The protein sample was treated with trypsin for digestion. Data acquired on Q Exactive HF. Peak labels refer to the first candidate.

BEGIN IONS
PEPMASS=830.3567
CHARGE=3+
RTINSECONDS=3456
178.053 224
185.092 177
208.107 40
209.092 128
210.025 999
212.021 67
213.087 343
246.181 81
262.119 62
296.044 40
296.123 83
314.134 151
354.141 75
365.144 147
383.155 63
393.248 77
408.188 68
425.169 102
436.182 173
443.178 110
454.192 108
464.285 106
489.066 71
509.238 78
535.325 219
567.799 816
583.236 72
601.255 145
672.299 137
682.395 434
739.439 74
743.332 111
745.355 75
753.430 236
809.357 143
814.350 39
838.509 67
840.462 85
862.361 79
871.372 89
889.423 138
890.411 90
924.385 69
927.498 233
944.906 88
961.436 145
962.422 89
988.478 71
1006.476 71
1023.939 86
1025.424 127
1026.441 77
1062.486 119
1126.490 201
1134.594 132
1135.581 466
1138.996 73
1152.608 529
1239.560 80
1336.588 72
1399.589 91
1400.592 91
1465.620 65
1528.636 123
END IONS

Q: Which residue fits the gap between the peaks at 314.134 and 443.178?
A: A difference of 129.044 is observed; it matches glutamate (E), residue mass 129.043.

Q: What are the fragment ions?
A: y4 408.188, y5 +T 509.238, y6 +Y 672.299, y7 +H 809.357, y8 +D 924.385, y9 +T 1025.424, y10 +T 1126.490, y11 +L 1239.560, y12 +C[+57.0215] 1399.589, y13 +E 1528.636, y14²⁺ +V 814.350, y15²⁺ +N 871.372, y16²⁺ +F 944.906, y18²⁺ +GT 1023.939, y20²⁺ +TE 1138.996, b2 +PD 213.087, b3 +T 314.134, b4 +E 443.178, b6 +GT 601.255, b8 +FN 862.361, b9 +V 961.436, y7-CH4SO 745.355, y8-NH3²⁺ 454.192, y10-CH4SO 1062.486, b3-H2O 296.123, b4-H2O 425.169, b6-H2O 583.236, a2 185.092, int. TDH 354.141, y12 isotope 1400.592

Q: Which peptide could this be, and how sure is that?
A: PDTEGTFNVEC[+57.0215]LTTDHYTGGM[+15.9949]K
Confidence: secure